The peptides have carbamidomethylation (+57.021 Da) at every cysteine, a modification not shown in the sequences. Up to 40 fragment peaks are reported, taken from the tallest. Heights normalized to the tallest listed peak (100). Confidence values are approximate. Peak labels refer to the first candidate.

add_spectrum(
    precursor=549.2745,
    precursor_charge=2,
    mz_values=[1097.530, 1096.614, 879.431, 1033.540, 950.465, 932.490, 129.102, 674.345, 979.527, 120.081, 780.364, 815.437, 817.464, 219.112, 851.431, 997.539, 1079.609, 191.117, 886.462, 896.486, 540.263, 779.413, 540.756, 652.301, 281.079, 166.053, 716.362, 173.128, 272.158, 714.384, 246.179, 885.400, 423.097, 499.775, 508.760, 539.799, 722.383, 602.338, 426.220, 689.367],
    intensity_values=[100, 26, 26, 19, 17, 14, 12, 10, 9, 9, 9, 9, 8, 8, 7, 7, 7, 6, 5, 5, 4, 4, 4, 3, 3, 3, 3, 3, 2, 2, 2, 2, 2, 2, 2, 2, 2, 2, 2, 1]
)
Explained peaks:
y1	166.05
y2	281.08
y5	652.30
y6	780.36
y7	879.43
y8	950.47
b2	219.11
b5	602.34
b6	689.37
b7	817.46
b8	932.49
y6-CH4SO	716.36
y7-CH4SO	815.44
a2	191.12
parent-H2O²⁺	540.26
parent-NH3²⁺	540.76
parent	1097.53
Imm-F	120.08
Assignment: FAVQRSKDM(ox) - very strong, 99%
Modified residues: oxidation on M9 | Intensity explained: 63% | Bond coverage: 8 of 8 | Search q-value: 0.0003 | From protein: E3 ubiquitin-protein ligase makorin-1 (MKRN1, Q9UHC7) | Observed mass: 1096.534 Da | Order not shown by the fragments: none

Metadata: Sample conditions: organism: Homo sapiens infected with Mycobacterium bovis BCG; strain: THP-1; material: macrophage-like cells (PMA-differentiated); treatment: infection with BCG-GFP; extract: HLA class I-bound peptides (W6/32 immunoprecipitation); fraction: pooled odd HPLC fractions. The experiment did not involve protease digestion of the sample. Instrument | Orbitrap Fusion Lumos.